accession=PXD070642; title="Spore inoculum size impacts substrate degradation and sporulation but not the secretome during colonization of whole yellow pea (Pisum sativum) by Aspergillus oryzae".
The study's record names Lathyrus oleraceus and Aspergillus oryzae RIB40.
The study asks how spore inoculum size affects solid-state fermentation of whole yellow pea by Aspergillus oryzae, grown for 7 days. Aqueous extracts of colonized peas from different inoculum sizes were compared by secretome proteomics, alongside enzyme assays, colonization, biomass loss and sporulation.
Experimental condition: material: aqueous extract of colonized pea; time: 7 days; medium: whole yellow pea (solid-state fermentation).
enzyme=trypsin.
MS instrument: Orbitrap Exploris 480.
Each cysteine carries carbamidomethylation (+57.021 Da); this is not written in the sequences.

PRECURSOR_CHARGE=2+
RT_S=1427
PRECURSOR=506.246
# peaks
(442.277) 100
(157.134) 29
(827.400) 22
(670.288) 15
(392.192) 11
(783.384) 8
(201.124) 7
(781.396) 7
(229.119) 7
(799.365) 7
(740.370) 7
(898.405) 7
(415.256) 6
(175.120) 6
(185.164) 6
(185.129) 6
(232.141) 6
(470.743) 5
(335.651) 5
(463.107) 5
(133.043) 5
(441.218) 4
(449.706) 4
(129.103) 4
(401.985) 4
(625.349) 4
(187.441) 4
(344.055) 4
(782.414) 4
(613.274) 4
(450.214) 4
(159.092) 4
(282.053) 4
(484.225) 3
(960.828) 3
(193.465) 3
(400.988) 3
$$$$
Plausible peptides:
#1 LDLGEHDGR [99%]
Calculated mass: 1010.4781 Da
Backbone bonds with an ion: 7 of 8
Species: Aspergillus oryzae
Order taken from the database: H6-D7
Fragment matches: 175.120 y1, 232.141 y2, 484.225 y4, 613.274 y5, 670.288 y6, 335.651 y6(2+), 783.384 y7, 392.192 y7(2+), 898.405 y8, 449.706 y8(2+), 229.119 b2, 201.124 a2